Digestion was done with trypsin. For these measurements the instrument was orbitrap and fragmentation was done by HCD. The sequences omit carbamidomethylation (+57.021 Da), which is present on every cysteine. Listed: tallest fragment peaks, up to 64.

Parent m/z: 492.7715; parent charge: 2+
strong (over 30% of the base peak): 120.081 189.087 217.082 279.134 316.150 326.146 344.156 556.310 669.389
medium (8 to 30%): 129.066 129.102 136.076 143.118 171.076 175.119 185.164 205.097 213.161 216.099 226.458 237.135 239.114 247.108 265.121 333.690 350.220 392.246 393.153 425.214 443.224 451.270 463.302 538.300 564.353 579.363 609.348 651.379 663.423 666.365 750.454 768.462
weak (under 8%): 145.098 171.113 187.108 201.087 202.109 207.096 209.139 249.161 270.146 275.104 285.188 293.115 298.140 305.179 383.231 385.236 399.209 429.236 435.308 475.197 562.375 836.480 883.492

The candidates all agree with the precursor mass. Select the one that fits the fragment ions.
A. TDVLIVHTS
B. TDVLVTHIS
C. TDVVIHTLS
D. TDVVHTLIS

Answer: A
b and y ions that find a matching peak: 10 for A, 7 for B, 5 for C and 5 for D.

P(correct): 99%
What each peak is: VL-CO internal at 185.164, a2 at 189.087, y2 at 207.096, VH-CO internal at 209.139, VL internal at 213.161, b2 at 217.082, VH internal at 237.135, HT internal at 239.114, b3-H2O at 298.140, b3 at 316.150, y3-H2O at 326.146, y3 at 344.156, IVH internal at 350.220, y4-H2O at 425.214, b4 at 429.236, y4 at 443.224, IVHT internal at 451.270, LIVH internal at 463.302, y5-H2O at 538.300, y5 at 556.310, y6-H2O at 651.379, y6 at 669.389, y7-H2O at 750.454, y7 at 768.462, y8 at 883.492